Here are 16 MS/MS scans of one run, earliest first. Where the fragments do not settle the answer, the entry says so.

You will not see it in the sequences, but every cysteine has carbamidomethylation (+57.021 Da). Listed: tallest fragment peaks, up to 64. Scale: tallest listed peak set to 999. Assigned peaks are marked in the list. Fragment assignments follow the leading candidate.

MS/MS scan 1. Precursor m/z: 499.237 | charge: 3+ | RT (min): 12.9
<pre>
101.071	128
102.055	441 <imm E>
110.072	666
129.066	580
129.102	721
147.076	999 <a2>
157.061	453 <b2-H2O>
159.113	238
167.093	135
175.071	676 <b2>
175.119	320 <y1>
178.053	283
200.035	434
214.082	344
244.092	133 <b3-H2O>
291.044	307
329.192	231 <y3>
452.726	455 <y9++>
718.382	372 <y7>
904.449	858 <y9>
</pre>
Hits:
1) SSSSGSVGESSSKGPR - 0.90
PTMs: none
Matched intensity: 56%
Observed mass: 1494.689 Da

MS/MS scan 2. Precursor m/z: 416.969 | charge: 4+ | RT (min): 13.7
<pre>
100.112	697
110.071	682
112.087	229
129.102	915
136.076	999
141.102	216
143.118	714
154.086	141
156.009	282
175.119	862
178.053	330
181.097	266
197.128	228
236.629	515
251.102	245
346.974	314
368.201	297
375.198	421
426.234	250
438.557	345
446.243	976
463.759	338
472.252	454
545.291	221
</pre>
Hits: no confident match
Observed mass: 1663.847 Da

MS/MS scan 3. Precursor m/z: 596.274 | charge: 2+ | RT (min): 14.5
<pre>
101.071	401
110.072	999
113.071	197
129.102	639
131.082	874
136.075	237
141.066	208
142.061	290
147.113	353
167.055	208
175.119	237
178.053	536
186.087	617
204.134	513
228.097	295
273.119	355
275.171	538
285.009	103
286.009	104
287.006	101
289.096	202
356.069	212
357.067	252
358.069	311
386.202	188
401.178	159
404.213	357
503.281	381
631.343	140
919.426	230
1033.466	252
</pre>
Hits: no confident match
Observed mass: 1190.533 Da

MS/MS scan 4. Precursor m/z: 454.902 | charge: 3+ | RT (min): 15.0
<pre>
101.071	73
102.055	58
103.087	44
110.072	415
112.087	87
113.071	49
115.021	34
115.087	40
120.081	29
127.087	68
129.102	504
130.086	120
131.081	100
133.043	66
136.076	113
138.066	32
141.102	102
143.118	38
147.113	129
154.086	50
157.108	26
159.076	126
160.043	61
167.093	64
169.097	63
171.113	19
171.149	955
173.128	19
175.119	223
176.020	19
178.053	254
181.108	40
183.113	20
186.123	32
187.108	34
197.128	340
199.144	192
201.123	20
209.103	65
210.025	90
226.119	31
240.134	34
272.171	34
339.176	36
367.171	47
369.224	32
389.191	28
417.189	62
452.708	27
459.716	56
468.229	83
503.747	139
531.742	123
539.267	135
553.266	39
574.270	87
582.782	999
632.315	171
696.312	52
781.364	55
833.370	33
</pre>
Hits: none found
Observed mass: 1361.684 Da

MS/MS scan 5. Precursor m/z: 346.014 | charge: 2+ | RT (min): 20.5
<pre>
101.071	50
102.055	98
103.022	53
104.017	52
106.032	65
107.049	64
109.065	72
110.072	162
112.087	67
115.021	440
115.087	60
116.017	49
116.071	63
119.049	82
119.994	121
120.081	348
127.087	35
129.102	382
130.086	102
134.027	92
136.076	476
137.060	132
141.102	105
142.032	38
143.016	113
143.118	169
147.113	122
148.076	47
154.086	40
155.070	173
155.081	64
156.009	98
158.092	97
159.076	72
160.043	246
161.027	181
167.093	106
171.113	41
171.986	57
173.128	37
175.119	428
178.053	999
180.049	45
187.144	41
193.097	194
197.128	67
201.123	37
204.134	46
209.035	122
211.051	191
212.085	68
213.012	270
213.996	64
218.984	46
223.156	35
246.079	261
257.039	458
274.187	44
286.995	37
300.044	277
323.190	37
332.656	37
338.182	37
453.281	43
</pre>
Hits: unidentified
Observed mass: 690.013 Da

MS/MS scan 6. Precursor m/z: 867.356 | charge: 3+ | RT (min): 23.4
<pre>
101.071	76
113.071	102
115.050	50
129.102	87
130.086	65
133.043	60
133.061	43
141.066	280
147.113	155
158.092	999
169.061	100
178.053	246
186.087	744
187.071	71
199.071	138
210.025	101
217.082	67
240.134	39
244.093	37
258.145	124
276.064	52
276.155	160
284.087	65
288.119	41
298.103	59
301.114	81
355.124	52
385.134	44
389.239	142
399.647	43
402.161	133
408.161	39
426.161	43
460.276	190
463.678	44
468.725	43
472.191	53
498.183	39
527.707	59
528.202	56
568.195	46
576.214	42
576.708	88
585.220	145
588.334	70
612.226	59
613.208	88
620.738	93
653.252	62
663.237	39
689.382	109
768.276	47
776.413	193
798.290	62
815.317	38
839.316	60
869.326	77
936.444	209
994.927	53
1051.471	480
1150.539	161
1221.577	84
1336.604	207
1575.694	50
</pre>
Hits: no peptide assigned
Observed mass: 2599.046 Da

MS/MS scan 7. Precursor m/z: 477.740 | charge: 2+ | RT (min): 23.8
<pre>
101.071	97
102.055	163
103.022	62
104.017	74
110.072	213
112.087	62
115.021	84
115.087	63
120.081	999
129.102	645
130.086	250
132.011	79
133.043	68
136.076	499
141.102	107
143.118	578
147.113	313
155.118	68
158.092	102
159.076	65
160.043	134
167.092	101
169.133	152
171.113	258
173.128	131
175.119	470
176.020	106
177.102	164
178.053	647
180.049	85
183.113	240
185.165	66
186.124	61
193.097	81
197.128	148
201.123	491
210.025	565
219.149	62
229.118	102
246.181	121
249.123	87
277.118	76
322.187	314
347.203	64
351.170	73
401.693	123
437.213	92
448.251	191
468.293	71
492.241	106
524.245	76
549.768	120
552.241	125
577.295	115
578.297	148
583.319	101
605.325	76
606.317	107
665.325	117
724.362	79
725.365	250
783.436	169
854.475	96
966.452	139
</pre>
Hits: not identified
Observed mass: 953.465 Da

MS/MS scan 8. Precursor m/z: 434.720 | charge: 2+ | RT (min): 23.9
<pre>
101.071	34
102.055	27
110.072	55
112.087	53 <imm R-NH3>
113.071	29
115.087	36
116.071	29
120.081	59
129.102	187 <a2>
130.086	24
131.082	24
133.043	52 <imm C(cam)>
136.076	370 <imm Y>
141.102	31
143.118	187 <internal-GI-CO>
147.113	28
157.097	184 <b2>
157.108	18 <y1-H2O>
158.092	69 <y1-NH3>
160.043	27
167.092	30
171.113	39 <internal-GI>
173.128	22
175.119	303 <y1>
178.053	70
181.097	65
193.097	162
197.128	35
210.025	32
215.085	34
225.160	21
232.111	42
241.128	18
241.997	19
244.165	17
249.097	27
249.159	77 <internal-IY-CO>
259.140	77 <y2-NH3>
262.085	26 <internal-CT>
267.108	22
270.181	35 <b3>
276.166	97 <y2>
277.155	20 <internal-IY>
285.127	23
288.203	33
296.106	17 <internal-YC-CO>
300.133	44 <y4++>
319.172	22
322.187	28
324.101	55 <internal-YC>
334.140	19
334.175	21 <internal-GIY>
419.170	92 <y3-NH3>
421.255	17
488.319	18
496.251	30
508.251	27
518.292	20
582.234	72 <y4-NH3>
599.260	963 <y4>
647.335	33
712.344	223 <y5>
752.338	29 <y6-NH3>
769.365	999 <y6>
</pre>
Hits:
1) VGIYCTR - 0.85
PTMs: only the fixed ones
Matched intensity: 77%
Observed mass: 867.425 Da

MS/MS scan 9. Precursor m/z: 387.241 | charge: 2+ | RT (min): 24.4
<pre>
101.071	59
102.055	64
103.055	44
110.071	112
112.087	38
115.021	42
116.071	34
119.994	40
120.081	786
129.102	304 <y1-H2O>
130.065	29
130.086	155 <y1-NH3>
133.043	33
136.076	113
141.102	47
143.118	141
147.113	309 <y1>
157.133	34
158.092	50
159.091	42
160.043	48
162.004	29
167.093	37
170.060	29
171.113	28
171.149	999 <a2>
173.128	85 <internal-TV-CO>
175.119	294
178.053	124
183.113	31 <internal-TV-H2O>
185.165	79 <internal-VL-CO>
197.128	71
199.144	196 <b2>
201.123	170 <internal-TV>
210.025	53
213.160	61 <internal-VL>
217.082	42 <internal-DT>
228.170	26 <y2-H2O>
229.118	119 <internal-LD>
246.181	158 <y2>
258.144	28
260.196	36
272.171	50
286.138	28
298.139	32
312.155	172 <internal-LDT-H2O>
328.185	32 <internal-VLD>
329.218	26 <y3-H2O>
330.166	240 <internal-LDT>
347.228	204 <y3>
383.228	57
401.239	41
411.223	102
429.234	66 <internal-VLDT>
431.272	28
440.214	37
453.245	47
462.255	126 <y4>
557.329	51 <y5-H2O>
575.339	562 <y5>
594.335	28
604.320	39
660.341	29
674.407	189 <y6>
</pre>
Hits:
1) VVLDTVK - 0.98
PTMs: none
Matched intensity: 59%
Observed mass: 772.467 Da

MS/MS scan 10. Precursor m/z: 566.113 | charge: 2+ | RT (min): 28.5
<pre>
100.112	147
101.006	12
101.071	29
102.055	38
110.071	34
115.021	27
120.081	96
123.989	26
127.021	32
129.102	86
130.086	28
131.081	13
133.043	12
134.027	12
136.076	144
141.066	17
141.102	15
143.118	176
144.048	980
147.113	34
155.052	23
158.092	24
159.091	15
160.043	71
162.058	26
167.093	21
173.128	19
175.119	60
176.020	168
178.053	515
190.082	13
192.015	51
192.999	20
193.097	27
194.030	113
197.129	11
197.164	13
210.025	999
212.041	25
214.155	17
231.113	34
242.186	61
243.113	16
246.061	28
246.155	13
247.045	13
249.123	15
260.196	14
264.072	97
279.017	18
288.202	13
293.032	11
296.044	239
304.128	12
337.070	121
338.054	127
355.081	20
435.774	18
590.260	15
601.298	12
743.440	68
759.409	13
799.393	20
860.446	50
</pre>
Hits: unknown
Observed mass: 1130.211 Da

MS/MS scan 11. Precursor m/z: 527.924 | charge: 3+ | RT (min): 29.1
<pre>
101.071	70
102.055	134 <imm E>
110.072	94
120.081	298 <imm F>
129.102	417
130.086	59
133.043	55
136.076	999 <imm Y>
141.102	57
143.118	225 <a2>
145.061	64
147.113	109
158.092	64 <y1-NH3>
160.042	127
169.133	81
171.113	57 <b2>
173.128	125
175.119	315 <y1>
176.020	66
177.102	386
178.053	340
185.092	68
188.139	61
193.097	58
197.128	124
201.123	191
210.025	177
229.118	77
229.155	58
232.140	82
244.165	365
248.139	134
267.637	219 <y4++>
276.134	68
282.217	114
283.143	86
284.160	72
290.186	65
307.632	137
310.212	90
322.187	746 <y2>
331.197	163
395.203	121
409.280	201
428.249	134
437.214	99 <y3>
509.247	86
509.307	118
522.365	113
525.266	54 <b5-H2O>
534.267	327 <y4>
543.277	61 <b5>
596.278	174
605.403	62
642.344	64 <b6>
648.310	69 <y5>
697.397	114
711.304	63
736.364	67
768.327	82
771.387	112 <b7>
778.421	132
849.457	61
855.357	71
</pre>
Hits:
1) LGDKEVEYNPDFR - 0.99
PTMs: none
Matched intensity: 40%
Observed mass: 1580.750 Da

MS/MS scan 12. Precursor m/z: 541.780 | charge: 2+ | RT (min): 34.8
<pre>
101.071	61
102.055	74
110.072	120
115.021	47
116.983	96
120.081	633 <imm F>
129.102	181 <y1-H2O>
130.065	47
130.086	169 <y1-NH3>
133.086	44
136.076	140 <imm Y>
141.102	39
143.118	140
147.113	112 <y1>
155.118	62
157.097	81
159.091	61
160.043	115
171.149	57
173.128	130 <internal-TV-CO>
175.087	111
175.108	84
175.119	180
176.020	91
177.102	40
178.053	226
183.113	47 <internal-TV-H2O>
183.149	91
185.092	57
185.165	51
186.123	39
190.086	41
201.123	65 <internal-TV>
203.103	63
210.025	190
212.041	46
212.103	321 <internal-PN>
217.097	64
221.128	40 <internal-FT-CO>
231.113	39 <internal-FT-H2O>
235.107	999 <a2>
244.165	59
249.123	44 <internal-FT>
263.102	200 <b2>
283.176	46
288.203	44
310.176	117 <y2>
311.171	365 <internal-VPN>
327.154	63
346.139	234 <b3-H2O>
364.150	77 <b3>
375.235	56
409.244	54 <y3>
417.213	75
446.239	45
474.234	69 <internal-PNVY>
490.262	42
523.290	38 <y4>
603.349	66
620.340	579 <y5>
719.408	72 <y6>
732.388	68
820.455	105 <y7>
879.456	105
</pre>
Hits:
1) DFTVPNVYK - 0.99
PTMs: none
Matched intensity: 61%
Observed mass: 1081.545 Da

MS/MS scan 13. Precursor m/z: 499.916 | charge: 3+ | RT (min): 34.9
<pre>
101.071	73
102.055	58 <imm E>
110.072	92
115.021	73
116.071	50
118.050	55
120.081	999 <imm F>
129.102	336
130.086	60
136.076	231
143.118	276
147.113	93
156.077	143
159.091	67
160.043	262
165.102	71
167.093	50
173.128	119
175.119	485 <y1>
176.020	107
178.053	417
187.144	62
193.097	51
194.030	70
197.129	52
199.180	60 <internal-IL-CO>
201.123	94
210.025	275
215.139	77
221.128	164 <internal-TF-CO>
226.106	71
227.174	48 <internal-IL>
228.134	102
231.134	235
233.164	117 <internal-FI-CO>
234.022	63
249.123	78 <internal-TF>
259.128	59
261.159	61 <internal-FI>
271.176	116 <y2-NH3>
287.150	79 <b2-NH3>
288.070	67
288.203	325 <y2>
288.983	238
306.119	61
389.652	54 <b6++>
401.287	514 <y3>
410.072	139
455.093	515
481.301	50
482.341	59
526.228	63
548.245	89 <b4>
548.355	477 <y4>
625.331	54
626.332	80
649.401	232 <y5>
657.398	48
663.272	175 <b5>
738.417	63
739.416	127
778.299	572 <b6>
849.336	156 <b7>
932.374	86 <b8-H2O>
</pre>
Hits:
1) FREDDDATFILR - 0.99
PTMs: none
Matched intensity: 48%
Observed mass: 1496.726 Da

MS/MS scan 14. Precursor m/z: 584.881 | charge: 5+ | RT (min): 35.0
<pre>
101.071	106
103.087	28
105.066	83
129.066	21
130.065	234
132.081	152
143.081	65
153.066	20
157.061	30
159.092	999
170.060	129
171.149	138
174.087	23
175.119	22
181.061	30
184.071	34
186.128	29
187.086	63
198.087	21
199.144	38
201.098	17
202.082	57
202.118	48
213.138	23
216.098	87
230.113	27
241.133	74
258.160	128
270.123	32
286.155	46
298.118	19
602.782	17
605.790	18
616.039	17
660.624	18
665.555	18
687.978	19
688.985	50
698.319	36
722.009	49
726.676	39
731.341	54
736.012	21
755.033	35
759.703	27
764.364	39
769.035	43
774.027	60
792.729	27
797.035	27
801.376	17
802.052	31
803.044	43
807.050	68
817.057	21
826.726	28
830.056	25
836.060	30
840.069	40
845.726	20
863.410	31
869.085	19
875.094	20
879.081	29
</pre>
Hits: unidentified
Observed mass: 2919.369 Da

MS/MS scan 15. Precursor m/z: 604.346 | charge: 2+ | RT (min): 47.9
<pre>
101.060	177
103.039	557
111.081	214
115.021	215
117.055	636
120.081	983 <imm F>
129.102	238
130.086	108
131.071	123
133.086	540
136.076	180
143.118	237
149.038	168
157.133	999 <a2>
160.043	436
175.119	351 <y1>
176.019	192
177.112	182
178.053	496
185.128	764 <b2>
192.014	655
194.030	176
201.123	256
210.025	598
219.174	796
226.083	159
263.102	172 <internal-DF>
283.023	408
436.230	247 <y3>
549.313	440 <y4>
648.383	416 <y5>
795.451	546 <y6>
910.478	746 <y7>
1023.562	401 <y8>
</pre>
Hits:
1) ALIDFVIFNR - 0.99
PTMs: none
Matched intensity: 44%
Observed mass: 1206.677 Da

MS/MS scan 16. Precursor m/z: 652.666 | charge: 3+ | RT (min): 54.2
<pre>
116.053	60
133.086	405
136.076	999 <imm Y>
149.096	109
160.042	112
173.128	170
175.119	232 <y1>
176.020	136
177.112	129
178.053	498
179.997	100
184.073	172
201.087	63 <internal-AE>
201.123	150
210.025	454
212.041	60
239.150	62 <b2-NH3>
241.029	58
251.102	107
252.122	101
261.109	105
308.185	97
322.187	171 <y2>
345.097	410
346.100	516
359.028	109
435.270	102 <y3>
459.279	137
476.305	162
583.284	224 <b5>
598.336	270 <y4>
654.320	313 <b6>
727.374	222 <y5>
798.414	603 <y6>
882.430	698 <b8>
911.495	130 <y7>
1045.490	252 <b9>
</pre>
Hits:
1) VRPDDAIDYLAEYLFR - 0.99
PTMs: none
Matched intensity: 50%
Observed mass: 1954.976 Da

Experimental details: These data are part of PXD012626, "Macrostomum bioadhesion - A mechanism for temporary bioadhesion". Taxonomy: Macrostomum lignano. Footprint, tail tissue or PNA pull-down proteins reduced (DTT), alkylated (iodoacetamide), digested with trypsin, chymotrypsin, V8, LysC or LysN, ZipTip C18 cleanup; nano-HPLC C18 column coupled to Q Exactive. Sample details: strain: DV1; material: adhesive footprints. Proteins were digested with trypsin. Acquisition: HCD on Q Exactive.